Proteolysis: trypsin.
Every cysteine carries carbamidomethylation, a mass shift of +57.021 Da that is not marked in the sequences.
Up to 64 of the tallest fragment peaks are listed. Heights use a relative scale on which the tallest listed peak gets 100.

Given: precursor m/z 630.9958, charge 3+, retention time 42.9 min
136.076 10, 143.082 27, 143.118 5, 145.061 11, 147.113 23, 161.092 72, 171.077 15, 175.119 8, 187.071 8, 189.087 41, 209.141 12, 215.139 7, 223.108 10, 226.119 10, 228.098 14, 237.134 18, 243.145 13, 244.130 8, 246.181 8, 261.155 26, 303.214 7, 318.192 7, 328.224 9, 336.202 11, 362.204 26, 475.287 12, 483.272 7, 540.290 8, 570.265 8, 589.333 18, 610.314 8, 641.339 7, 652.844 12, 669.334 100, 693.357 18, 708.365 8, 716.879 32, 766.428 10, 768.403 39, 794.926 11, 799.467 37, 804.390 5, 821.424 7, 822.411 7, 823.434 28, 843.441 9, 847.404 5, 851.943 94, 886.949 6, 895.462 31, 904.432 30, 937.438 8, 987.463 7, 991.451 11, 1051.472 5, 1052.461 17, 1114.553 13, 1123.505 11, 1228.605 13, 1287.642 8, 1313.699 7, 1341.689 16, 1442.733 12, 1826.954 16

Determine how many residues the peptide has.
Number of residues: 18.

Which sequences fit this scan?
* TSGGGVQFSRDPLNLTNK [0.99]

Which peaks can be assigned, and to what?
[(147.113, "y1"), (261.155, "y2"), (362.204, "y3"), (475.287, "y4"), (589.333, "y5"), (799.467, "y7"), (652.844, "y11^2+"), (716.879, "y12^2+"), (794.926, "y14^2+"), (823.434, "y15^2+"), (851.943, "y16^2+"), (895.462, "y17^2+"), (189.087, "b2"), (243.145, "y2-H2O"), (244.130, "y2-NH3"), (708.365, "y12-NH3^2+"), (843.441, "y16-NH3^2+"), (886.949, "y17-NH3^2+"), (171.077, "b2-H2O"), (228.098, "b3-H2O"), (161.092, "a2"), (145.061, "int(SG)"), (215.139, "int(LT)")]
Looks chimeric with: HVVFGEVADDQSM(ox)NVVK, charge 3, m/z 630.64; its peaks: b2 237.134, y2 246.181, b3 336.202, b4 483.272, b5 540.290, b6 669.334, y6 693.357, b7 768.403, y9 1051.472